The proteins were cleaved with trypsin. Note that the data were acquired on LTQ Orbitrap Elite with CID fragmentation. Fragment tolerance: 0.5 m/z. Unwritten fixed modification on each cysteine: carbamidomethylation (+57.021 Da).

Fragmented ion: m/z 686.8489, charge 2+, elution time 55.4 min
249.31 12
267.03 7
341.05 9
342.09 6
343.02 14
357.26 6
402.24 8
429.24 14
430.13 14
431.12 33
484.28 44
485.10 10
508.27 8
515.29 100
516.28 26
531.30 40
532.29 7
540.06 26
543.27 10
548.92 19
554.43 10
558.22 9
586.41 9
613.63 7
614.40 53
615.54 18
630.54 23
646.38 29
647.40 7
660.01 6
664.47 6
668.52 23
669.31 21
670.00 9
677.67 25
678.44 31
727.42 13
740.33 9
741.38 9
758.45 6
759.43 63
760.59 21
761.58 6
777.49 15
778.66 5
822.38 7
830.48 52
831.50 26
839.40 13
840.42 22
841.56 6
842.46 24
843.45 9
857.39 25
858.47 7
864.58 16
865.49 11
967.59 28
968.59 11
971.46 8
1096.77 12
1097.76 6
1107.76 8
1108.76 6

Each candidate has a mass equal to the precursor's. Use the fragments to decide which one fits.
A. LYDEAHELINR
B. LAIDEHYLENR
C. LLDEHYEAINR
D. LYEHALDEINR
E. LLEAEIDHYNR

Which one? D, LYEHALDEINR.

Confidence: 0.99
Fragment matches:
| m/z | ion |
|---|---|
| 249.31 | a2+ |
| 402.24 | y3+ |
| 484.28 | y8++ |
| 515.29 | a4+ |
| 531.30 | y4+ |
| 532.29 | y4+ iso1 |
| 543.27 | b4+ |
| 548.92 | y9++ |
| 614.40 | b5+ |
| 615.54 | b5+ iso1 |
| 630.54 | y10++ |
| 646.38 | y5+ |
| 647.40 | y5+ iso1 |
| 727.42 | b6+ |
| 741.38 | y6-H2O+ |
| 759.43 | y6+ |
| 760.59 | y6+ iso1 |
| 830.48 | y7+ |
| 831.50 | y7+ iso1 |
| 842.46 | b7+ |
| 843.45 | b7+ iso1 |
| 967.59 | y8+ |
| 968.59 | y8+ iso1 |
| 971.46 | b8+ |